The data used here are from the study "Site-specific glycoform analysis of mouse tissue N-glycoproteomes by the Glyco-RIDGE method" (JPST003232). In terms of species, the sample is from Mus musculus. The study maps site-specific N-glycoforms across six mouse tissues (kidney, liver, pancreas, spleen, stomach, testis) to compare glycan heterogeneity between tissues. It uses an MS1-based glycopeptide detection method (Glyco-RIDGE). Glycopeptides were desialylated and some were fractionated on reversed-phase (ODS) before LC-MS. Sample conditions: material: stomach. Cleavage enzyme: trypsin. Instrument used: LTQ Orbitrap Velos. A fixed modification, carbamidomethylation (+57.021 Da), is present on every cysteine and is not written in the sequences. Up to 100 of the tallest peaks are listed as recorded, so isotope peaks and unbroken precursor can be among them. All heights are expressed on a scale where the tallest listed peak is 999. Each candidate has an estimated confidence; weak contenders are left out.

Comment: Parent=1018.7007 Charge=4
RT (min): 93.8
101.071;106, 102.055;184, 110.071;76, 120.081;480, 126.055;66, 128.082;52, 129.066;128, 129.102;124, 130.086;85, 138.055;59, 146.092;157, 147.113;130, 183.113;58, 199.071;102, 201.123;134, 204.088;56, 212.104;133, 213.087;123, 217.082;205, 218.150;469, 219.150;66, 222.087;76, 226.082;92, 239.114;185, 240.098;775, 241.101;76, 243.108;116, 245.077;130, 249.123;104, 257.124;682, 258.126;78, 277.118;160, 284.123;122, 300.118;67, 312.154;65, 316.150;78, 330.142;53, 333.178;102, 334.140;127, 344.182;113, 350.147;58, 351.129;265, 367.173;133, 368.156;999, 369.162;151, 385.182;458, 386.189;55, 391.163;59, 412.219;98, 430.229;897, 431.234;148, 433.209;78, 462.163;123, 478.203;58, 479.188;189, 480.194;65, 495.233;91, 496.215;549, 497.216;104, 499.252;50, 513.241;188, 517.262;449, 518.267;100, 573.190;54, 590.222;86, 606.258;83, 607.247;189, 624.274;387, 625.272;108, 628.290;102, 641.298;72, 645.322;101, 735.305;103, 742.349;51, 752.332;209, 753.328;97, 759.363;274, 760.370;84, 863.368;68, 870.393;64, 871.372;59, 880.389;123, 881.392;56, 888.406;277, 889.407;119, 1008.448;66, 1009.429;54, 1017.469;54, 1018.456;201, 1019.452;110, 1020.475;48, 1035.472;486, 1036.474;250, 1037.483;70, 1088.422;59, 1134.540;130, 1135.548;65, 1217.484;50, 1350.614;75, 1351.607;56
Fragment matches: 101.071 (immonium Q), 102.055 (immonium E), 110.071 (immonium H), 120.081 (immonium F), 129.102 (y1-H2O), 130.086 (y1-NH3), 147.113 (y1), 199.071 (int SE-H2O), 201.123 (y2-NH3), 212.104 (a2), 213.087 (int PD), 217.082 (int SE), 218.150 (y2), 222.087 (b2-H2O), 240.098 (b2), 241.101 (b2 isotope), 243.108 (int NQ), 245.077 (int ED), 249.123 (int FE-CO), 257.124 (int QQ), 258.126 (int QQ isotope), 277.118 (int FE), 284.123 (int PDA), 300.118 (int SPD), 316.150 (y3-NH3), 330.142 (int NQS), 333.178 (y3), 350.147 (b3-H2O), 351.129 (b3-NH3), 368.156 (b3), 369.162 (b3 isotope), 385.182 (int QQQ), 386.189 (int QQQ isotope), 391.163 (int FEN), 412.219 (y4-H2O), 430.229 (y4), 431.234 (y4 isotope), 478.203 (b4-H2O), 479.188 (b4-NH3), 480.194 (b4-NH3 isotope), 496.215 (b4), 497.216 (b4 isotope), 499.252 (y5-H2O), 513.241 (int QQQQ), 517.262 (y5), 518.267 (y5 isotope), 606.258 (b5-H2O), 607.247 (b5-NH3), 624.274 (b5), 625.272 (b5 isotope), 628.290 (y6-NH3), 645.322 (y6), 735.305 (b6-NH3), 752.332 (b6), 759.363 (y7), 760.370 (y7 isotope), 863.368 (b7-NH3), 870.393 (y8-H2O), 871.372 (y8-NH3), 880.389 (b7), 881.392 (b7 isotope), 888.406 (y8), 889.407 (y8 isotope), 1008.448 (b8), 1035.472 (y9), 1036.474 (y9 isotope), 1037.483 (y9 2nd isotope), 1134.540 (y10), 1135.548 (y10 isotope), 1350.614 (y12), 1351.607 (y12 isotope)
Leading candidate: (pyro)-QQQQQQQQQQQEQQHSSFEDELSEVFENQSPDAK, 0.99
Elemental formula: C168H251N51O68
Protein's organism: Mus musculus
Neutral mass: 4070.774 Da